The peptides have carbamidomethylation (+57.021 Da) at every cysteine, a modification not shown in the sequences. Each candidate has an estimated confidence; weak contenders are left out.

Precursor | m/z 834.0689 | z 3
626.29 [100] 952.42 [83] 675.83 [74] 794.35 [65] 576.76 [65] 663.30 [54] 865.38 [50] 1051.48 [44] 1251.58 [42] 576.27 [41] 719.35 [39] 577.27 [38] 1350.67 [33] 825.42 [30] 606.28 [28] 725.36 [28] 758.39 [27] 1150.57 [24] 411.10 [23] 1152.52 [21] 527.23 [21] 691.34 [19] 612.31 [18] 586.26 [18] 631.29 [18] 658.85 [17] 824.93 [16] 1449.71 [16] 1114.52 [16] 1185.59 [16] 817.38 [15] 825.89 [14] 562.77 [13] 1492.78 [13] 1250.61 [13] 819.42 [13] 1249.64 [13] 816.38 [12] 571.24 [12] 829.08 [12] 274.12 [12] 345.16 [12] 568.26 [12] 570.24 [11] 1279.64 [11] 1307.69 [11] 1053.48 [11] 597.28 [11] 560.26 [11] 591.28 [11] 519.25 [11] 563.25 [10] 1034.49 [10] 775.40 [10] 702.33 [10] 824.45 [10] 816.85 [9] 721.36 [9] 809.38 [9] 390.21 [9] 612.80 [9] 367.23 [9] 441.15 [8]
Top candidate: CLAAQEAGHDVVVVVSAMSGETNR (near certain, 99%)
Mods: only the fixed ones
Molecular formula: C102H170N32O37S2
Theoretical neutral mass: 2499.1846 Da
Error: +0.1 ppm
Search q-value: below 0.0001
Species: Myxococcus xanthus
Measured neutral mass: 2499.185 Da
Assigned peaks: 274.12: b2, 345.16: b3, 390.21: y3, 519.25: y4, 527.23: b10^2+, 568.26: b11-17^2+, 576.27: y5, 576.76: b11^2+, 626.29: b12^2+, 663.30: y6, 675.83: b13^2+, 719.35: y21^3+, 725.36: b14^2+, 794.35: y7, 865.38: y8, 952.42: y9, 1034.49: y20-17^2+, 1051.48: y10, 1150.57: y11, 1152.52: b11, 1249.64: y12, 1251.58: b12, 1350.67: b13, 1449.71: b14

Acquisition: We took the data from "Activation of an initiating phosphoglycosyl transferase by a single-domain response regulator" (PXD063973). Origin (species): Myxococcus xanthus DK 1622. Experimental condition: strain: DK1622 background; material: cells. Digestion enzyme: trypsin. Acquisition: HCD on Orbitrap Exploris 480.